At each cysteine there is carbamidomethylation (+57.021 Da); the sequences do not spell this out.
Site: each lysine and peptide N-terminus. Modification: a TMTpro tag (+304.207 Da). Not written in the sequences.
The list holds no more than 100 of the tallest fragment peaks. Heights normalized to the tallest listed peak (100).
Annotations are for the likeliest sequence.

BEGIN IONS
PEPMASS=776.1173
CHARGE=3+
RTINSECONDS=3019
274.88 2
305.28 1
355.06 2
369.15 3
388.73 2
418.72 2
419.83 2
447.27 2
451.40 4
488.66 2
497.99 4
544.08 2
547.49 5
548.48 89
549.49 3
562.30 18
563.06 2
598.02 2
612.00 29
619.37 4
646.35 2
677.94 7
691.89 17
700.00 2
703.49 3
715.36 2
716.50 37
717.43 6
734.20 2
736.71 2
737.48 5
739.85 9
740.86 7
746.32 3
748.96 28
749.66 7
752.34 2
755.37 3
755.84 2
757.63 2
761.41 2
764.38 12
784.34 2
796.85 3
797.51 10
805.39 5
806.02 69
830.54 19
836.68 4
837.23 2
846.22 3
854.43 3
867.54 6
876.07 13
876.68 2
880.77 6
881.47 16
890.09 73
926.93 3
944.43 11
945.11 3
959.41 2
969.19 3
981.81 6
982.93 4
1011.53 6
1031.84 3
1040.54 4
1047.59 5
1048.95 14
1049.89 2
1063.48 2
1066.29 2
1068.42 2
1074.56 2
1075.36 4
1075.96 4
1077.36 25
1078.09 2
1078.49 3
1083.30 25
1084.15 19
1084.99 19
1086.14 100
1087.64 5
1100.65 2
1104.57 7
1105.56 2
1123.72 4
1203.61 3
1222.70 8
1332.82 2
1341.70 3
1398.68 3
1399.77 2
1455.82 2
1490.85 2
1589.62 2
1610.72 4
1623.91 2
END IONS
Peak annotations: 451.40 [y1], 548.48 [y2], 619.37 [y3], 716.50 [y4], 830.54 [y6], 944.43 [y7], 1104.57 [y8], 1203.61 [y9], 1490.85 [y12], 737.48 [b1], 836.68 [b2], 497.99 [b4²⁺], 1123.72 [b5], 562.30 [b5²⁺], 1222.70 [b6], 612.00 [b6²⁺], 691.89 [b7²⁺], 748.96 [b8²⁺], 806.02 [b10²⁺], 854.43 [b11²⁺], 890.09 [b12²⁺], 876.68 [b3-NH3], 739.85 [b8-H2O²⁺], 881.47 [b12-NH3²⁺ or b12-H2O²⁺], 549.49 [y2+i], 1105.56 [y8+i]
Best match: KVGTEVCNGGPAPK (confidence 99%)
Monoisotopic mass: 2325.3296 Da
Mass error: +0.2 ppm
Matched intensity: 52%
Source protein: Rod cGMP-specific 3',5'-cyclic phosphodiesterase subunit beta (Pde6b, P23440)
Precursor neutral mass: 2325.330 Da
Order not shown by the fragments: G3-T4

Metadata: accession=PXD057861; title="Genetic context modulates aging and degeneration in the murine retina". The material is from Mus musculus. Experimental condition: material: retina; mixed conditions: nine mouse strains at 4, 12 and 18 months, both sexes, plus pooled carrier channel. Proteins were subjected to digestion with trypsin. The instrument in this experiment was Orbitrap Eclipse; ions were fragmented by CID. Fragment tolerance: 0.5 m/z.